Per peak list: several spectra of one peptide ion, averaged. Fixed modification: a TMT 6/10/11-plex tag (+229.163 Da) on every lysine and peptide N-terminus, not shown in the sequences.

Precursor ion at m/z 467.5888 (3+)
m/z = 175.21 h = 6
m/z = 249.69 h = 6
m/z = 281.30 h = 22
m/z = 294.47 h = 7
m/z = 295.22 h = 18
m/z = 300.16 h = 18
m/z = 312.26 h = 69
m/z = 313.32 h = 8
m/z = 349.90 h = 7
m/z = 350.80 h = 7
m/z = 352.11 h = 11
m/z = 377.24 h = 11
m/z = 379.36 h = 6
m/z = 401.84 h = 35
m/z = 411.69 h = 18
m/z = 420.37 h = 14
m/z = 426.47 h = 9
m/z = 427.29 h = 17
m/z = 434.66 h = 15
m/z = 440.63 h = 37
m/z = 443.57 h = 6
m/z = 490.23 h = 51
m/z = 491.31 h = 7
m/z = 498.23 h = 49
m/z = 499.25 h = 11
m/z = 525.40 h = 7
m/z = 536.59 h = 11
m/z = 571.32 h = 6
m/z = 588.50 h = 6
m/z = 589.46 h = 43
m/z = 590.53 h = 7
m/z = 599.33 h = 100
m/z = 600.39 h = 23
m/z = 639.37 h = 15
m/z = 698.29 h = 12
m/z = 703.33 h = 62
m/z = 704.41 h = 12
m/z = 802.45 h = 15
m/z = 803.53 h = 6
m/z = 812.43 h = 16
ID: M(ox)LVNVTADHR, 99%
Modifications: oxidation on M1
Formula: C56[13C]4H102N17[15N]O18S
Share of listed intensity explained: 77%
Residues the ladder does not order: none
Fragment ions:
y1: 175.21
y2: 312.26
y3: 427.29
y4: 498.23
y4^2: 249.69
y5: 599.33
y5^2: 300.16
y6: 698.29
y6^2: 349.90
y7: 812.43
b1: 377.24
b2: 490.23
b3: 589.46
b4: 703.33
b5: 802.45
b5^2: 401.84
b3-H2O: 571.32
b8-H2O^2: 536.59
y2-NH3 or b3^2: 295.22
b2 M+1: 491.31
y4 M+1: 499.25
b3 M+1: 590.53
y5 M+1: 600.39
b4 M+1: 704.41
b5 M+1: 803.53

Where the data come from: Derived from Zea mays. Fragmentation | CID. Fragment tolerance: 0.5 m/z.